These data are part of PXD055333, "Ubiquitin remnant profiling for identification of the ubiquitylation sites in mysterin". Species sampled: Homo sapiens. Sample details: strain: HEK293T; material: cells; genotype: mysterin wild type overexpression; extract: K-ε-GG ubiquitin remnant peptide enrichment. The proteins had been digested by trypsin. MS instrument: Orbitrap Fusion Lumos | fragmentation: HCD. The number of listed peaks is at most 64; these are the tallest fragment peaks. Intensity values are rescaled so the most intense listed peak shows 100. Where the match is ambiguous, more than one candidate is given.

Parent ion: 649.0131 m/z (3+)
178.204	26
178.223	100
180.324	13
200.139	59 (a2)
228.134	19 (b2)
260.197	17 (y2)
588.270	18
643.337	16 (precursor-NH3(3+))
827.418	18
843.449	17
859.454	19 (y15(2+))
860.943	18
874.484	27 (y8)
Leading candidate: NLSDVATK(+114.04)QEGLESVLK, 0.60